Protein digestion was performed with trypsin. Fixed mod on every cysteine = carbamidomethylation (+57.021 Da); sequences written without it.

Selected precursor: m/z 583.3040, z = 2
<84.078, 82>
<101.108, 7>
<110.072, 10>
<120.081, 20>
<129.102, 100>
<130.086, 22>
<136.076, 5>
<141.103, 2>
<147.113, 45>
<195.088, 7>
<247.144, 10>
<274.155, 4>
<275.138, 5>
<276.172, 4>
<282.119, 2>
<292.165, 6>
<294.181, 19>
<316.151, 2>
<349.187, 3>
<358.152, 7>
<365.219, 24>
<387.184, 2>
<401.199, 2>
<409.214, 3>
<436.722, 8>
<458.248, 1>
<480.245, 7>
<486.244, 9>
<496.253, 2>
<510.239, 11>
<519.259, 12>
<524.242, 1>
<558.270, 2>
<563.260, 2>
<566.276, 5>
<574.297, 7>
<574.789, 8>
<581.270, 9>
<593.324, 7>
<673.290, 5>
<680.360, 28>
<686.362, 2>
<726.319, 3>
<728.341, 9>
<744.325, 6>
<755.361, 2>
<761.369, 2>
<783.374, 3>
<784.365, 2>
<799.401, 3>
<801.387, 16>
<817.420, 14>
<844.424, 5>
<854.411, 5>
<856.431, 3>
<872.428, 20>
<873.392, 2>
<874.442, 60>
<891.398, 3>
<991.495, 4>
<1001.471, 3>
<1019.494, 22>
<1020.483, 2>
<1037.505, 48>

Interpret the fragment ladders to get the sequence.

The neutral mass of the precursor (m/z 583.3040, 2+) is 1164.593 Da.

y ladder, read from the C-terminal end, beginning with water plus a proton (19.018):
y1 147.113: +128.095 = K
y2 294.181: +147.068 = F
y3 365.219: +71.038 = A
y4 480.245: +115.026 = D
y5 593.324: +113.079 = L/I
y6 680.360: +87.036 = S
y7 817.420: +137.060 = H
y8 874.442: +57.022 = G
y9 1037.505: +163.063 = Y
Spacing between the final y ion and MH+: 128.10 = K

b-ion ladder, read starting at the N-terminus, from a single proton (1.007):
b2 292.165: +291.158 = a gap consistent with K + Y
b3 349.187: +57.022 = G
b4 486.244: +137.057 = H
b6 686.362: +200.118 = a gap consistent with L/I + S, or T + V
b7 801.387: +115.025 = D
b8 872.428: +71.041 = A
b9 1019.494: +147.066 = F
From the final b ion to the full peptide (MH+, water subtracted): 128.10 = K

Answer: the peptide is KYGHSLDAFK, with calculated mass 1164.593 Da. Telling L from I takes more than these masses.

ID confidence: 99%
Identified fragments: y1 147.113 | y2 294.181 | y3 365.219 | y4 480.245 | y5 593.324 | y6 680.360 | y7 817.420 | y7++ 409.214 | y8 874.442 | y9 1037.505 | y9++ 519.259 | b2 292.165 | b3 349.187 | b4 486.244 | b6 686.362 | b7 801.387 | b7++ 401.199 | b8 872.428 | b8++ 436.722 | b9 1019.494 | y1-H2O 129.102 | y1-NH3 130.086 | y2-H2O 276.172 | y8-H2O 856.431 | y9-NH3 1020.483 | b2-H2O 274.155 | b2-NH3 275.138 | b7-H2O 783.374 | b7-NH3 784.365 | b8-H2O 854.411 | a1 101.108 | a4 458.248 | a9 991.495 | p-H2O++ 574.297 | p-NH3++ 574.789 | int. GH 195.088 | int. GHS 282.119 | int. SLD 316.151 | int. YGH 358.152 | immonium H 110.072 | immonium F 120.081 | immonium Y 136.076